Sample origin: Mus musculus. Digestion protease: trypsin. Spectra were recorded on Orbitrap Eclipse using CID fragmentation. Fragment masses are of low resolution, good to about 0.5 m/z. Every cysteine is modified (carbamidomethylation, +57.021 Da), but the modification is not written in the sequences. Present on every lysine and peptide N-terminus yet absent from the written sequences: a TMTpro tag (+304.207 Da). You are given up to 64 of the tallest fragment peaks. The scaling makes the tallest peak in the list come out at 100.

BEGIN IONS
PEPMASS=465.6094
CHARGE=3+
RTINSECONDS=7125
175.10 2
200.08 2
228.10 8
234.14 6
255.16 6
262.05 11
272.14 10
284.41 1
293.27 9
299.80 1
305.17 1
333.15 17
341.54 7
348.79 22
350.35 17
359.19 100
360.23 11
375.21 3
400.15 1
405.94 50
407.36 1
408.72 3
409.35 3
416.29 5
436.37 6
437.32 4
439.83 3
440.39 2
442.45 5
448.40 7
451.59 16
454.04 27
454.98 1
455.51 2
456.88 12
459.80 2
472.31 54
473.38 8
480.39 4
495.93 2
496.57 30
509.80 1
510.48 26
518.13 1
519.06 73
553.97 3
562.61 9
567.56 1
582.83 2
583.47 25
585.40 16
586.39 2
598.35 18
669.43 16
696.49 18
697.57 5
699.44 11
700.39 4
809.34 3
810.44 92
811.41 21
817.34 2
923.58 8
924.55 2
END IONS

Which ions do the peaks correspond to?
- 175.10: y1
- 255.16: y2-NH3
- 272.14: y2
- 293.27: y5(2+)
- 348.79: b3(2+)
- 350.35: y6(2+)
- 359.19: y3
- 360.23: y3+i
- 405.94: b4(2+)
- 436.37: b1
- 472.31: y4
- 473.38: y4+i
- 480.39: y8(2+)
- 519.06: b6(2+)
- 562.61: b7(2+)
- 583.47: b2
- 585.40: y5
- 586.39: y5+i
- 696.49: b3
- 697.57: b3+i
- 699.44: y6
- 700.39: y6+i
- 810.44: b4
- 811.41: b4+i
- 923.58: b5
- 924.55: b5+i

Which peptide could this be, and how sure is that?
MFLNLLSPR [99%]

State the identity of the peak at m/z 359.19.
The peak at m/z 359.19 is assigned to y3, which represents the last 3 residues (SPR), charge 1+.

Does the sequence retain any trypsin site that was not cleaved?
There are none.

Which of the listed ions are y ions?
y1, y2, y3, y4, y5, y6 and y8.